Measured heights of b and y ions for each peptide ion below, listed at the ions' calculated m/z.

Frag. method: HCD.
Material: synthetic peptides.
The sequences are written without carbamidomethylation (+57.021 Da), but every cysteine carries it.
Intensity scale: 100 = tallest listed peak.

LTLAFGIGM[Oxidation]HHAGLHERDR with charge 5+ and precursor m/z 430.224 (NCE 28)
<peaks>
175.119 : 30 (y1)
215.139 : 35 (b2)
223.627 : 4 (y3++)
328.223 : 6 (b3)
356.678 : 1 (y5++)
364.188 : 6 (y9+++)
399.260 : 14 (b4)
409.875 : 35 (y10+++)
413.220 : 3 (y6++)
441.731 : 13 (y7++)
446.247 : 1 (y3)
458.886 : 6 (y11+++)
477.249 : 39 (y8++)
477.893 : 100 (y12+++)
515.588 : 27 (y13+++)
534.595 : 77 (y14+++)
545.779 : 68 (y9++)
583.618 : 45 (y15+++)
603.350 : 3 (b6)
607.297 : 22 (y16+++)
614.308 : 42 (y10++)
687.826 : 5 (y11++)
716.337 : 32 (y12++)
772.879 : 4 (y13++)
801.389 : 22 (y14++)
874.924 : 2 (y15++)
</peaks>

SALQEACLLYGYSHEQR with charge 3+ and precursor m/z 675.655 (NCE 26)
<peaks>
159.076 : 24 (b2)
175.119 : 6 (y1)
272.160 : 21 (b3)
303.178 : 6 (y2)
520.233 : 13 (y8++)
569.279 : 8 (y4)
576.775 : 25 (y9++)
633.317 : 22 (y10++)
656.311 : 24 (y5)
713.333 : 40 (y11++)
748.851 : 62 (y12++)
813.372 : 100 (y13++)
876.396 : 28 (y7)
877.402 : 84 (y14++)
933.944 : 37 (y15++)
1039.459 : 36 (y8)
1152.543 : 13 (y9)
</peaks>

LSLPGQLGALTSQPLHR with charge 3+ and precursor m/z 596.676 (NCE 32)
<peaks>
175.119 : 10 (y1)
201.123 : 19 (b2)
261.661 : 5 (y4++)
312.178 : 6 (y2)
369.206 : 2 (y6++)
419.730 : 2 (y7++)
425.262 : 3 (y3)
476.272 : 1 (y8++)
522.315 : 45 (y4)
540.301 : 6 (y10++)
596.340 : 6 (b6)
596.844 : 11 (y11++)
650.373 : 8 (y5)
660.873 : 3 (y12++)
689.383 : 9 (y13++)
737.405 : 18 (y6)
737.910 : 100 (y14++)
794.452 : 10 (y15++)
837.483 : 1 (b9)
837.968 : 4 (y16++)
838.453 : 27 (y7)
951.537 : 14 (y8)
1022.574 : 7 (y9)
1079.596 : 24 (y10)
1192.680 : 8 (y11)
</peaks>

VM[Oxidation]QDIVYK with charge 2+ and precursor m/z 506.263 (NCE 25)
<peaks>
147.113 : 16 (y1)
247.111 : 33 (b2)
310.176 : 25 (y2)
375.170 : 4 (b3)
409.245 : 12 (y3)
456.728 : 67 (y7++)
490.197 : 6 (b4)
522.329 : 10 (y4)
603.281 : 10 (b5)
637.356 : 16 (y5)
702.349 : 8 (b6)
765.414 : 100 (y6)
865.412 : 2 (b7)
912.450 : 31 (y7)
</peaks>

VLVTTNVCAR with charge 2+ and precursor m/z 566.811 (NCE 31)
<peaks>
175.119 : 5 (y1)
213.160 : 89 (b2)
246.156 : 3 (y2)
312.228 : 8 (b3)
360.677 : 2 (y6++)
406.187 : 12 (y3)
411.200 : 2 (y7++)
413.276 : 3 (b4)
460.735 : 2 (y8++)
505.255 : 10 (y4)
619.298 : 20 (y5)
720.346 : 41 (y6)
821.393 : 100 (y7)
920.462 : 85 (y8)
1033.546 : 5 (y9)
</peaks>

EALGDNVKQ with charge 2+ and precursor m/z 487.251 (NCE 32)
<peaks>
147.076 : 34 (y1)
201.087 : 33 (b2)
275.171 : 67 (y2)
374.240 : 9 (y3)
387.211 : 10 (y7++)
488.283 : 14 (y4)
603.310 : 22 (y5)
660.331 : 100 (y6)
773.415 : 27 (y7)
</peaks>

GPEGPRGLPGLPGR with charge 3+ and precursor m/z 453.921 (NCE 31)
<peaks>
155.081 : 37 (b2)
165.100 : 16 (y3++)
175.119 : 18 (y1)
232.140 : 8 (y2)
284.124 : 7 (b3)
298.679 : 36 (y6++)
329.193 : 93 (y3)
341.146 : 2 (b4)
382.706 : 4 (b8++)
431.233 : 3 (b9++)
442.277 : 10 (y4)
459.743 : 3 (b10++)
499.299 : 51 (y5)
510.309 : 18 (y10++)
538.820 : 100 (y11++)
596.352 : 67 (y6)
603.341 : 93 (y12++)
651.321 : 7 (b7)
651.867 : 2 (y13++)
764.405 : 33 (b8)
861.458 : 3 (b9)
918.479 : 32 (b10)
1031.563 : 4 (b11)
</peaks>

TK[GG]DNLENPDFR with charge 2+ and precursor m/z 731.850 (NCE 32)
<peaks>
175.119 : 14 (y1)
322.187 : 94 (y2)
344.193 : 14 (b2)
437.214 : 3 (y3)
459.220 : 12 (b3)
534.267 : 46 (y4)
573.263 : 3 (b4)
648.310 : 38 (y5)
681.326 : 6 (y10++)
686.347 : 5 (b5)
777.353 : 42 (y6)
815.389 : 5 (b6)
890.437 : 24 (y7)
929.432 : 4 (b7)
1004.480 : 43 (y8)
1119.506 : 100 (y9)
</peaks>

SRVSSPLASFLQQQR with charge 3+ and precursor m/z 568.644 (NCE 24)
<peaks>
175.119 : 11 (y1)
280.151 : 6 (y4++)
303.178 : 18 (y2)
307.666 : 48 (b6++)
336.693 : 18 (y5++)
364.208 : 14 (b7++)
399.727 : 32 (b8++)
410.227 : 14 (y6++)
430.241 : 2 (b4)
431.236 : 40 (y3)
443.243 : 25 (b9++)
453.743 : 14 (y7++)
489.262 : 5 (y8++)
516.777 : 11 (b10++)
517.273 : 20 (b5)
559.295 : 100 (y4)
573.319 : 8 (b11++)
594.330 : 2 (y10++)
637.349 : 4 (b12++)
672.379 : 89 (y5)
701.378 : 4 (b13++)
727.410 : 44 (b7)
765.407 : 2 (b14++)
798.447 : 37 (b8)
819.447 : 28 (y6)
885.479 : 31 (b9)
906.479 : 37 (y7)
977.516 : 18 (y8)
1032.547 : 29 (b10)
1090.600 : 1 (y9)
1145.631 : 7 (b11)
1273.690 : 1 (b12)
</peaks>

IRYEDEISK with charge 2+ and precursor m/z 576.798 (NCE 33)
<peaks>
147.113 : 24 (y1)
234.145 : 43 (y2)
270.192 : 1 (b2)
347.229 : 5 (y3)
433.256 : 4 (b3)
476.271 : 5 (y4)
503.746 : 1 (b8++)
562.298 : 10 (b4)
591.298 : 1 (y5)
677.325 : 49 (b5)
806.368 : 100 (b6)
883.404 : 1 (y7)
919.452 : 24 (b7)
1006.484 : 12 (b8)
</peaks>

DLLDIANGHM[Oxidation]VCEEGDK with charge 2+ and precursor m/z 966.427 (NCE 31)
<peaks>
147.113 : 17 (y1)
229.118 : 100 (b2)
262.140 : 8 (y2)
319.161 : 31 (y3)
342.202 : 32 (b3)
448.204 : 16 (y4)
457.229 : 87 (b4)
560.724 : 5 (y9++)
570.313 : 11 (b5)
577.246 : 8 (y5)
589.234 : 6 (y10++)
641.350 : 7 (b6)
646.256 : 6 (y11++)
681.774 : 10 (y12++)
737.277 : 28 (y6)
738.316 : 21 (y13++)
795.830 : 10 (y14++)
836.345 : 18 (y7)
949.474 : 13 (b9)
983.381 : 14 (y8)
1096.509 : 7 (b10)
1177.461 : 13 (y10)
1195.578 : 7 (b11)
1291.504 : 18 (y11)
1362.541 : 29 (y12)
1475.625 : 7 (y13)
1590.652 : 8 (y14)
</peaks>